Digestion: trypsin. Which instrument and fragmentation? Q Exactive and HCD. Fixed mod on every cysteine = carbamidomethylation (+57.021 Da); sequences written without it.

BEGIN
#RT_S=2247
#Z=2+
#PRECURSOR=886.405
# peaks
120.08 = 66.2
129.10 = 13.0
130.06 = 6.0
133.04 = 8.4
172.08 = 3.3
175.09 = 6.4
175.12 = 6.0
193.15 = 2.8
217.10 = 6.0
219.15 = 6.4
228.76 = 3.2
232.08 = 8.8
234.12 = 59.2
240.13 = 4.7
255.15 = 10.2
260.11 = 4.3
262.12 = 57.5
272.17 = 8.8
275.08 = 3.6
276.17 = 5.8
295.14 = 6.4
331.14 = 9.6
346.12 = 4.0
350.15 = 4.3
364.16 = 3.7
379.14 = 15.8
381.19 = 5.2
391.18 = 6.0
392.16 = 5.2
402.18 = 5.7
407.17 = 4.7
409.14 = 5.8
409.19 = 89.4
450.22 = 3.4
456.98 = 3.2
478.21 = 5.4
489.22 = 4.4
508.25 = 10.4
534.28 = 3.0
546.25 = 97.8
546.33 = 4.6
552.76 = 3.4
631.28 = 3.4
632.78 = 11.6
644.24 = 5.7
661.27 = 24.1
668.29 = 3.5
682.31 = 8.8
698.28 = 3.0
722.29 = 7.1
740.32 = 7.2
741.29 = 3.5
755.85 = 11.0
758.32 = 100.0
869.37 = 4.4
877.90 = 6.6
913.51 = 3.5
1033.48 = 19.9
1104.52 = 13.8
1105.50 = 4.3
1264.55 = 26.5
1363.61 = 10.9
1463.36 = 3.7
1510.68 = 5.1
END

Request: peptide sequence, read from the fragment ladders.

Precursor: m/z 886.405; charge: 2+; neutral mass: 1770.795 Da.

y ladder (C-terminus first), start = water + proton (19.018):
y1 175.12: +156.10 = R
y2 272.17: +97.05 = P
y4 489.22: +217.05 = perhaps C(+57.02) + G (order unknown)
y5 546.25: +57.03 = G
y6 661.27: +115.02 = D
y7 758.32: +97.05 = P
y9 1033.48: +275.16 = perhaps F + K (order unknown)
y10 1104.52: +71.04 = A
y11 1264.55: +160.03 = C(+57.02)
y12 1363.61: +99.06 = V
y13 1510.68: +147.07 = F
Taking the last y ion from MH+ leaves 261.12 = perhaps F + N (order unknown)

b series, read from the N-terminus, starting from a proton (1.007):
b2 262.12: +261.11 = perhaps F + N (order unknown)
b3 409.19: +147.07 = F
b4 508.25: +99.06 = V
b5 668.29: +160.04 = C(+57.02)

Reading, N- to C-terminus: {261.11}FVCA{275.16}PDG{217.05}PR (unresolved stretches are given as masses).

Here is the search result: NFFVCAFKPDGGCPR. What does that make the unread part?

261.11 = NF (calculated 261.111)
275.16 = FK (calculated 275.163)
217.05 = GC[Carbamidomethyl] (calculated 217.052)
Peptide mass: 1770.797 Da (calculated).

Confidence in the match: 99%
Peak identities: 120.08 [imm F] | 133.04 [imm C(cam)] | 175.12 [y1] | 232.08 [internal CA] | 234.12 [a2] | 255.15 [y2-NH3] | 260.11 [internal VC] | 262.12 [b2] | 272.17 [y2] | 275.08 [internal GGC] | 276.17 [internal FK] | 295.14 [internal FF] | 331.14 [internal VCA] | 379.14 [internal CAF] | 381.19 [a3] | 391.18 [b3-H2O] | 392.16 [b3-NH3] | 407.17 [internal FVC] | 409.19 [b3] | 478.21 [internal FVCA] | 489.22 [y4] | 508.25 [b4] | 546.25 [y5] | 552.76 [y10++] | 632.78 [y11++] | 644.24 [y6-NH3] | 661.27 [y6] | 668.29 [b5] | 682.31 [y12++] | 722.29 [b6-NH3] | 740.32 [y7-H2O] | 741.29 [y7-NH3] | 755.85 [y13++] | 758.32 [y7] | 869.37 [b7-NH3] | 877.90 [p-NH3++] | 1033.48 [y9] | 1104.52 [y10] | 1264.55 [y11] | 1363.61 [y12] | 1510.68 [y13]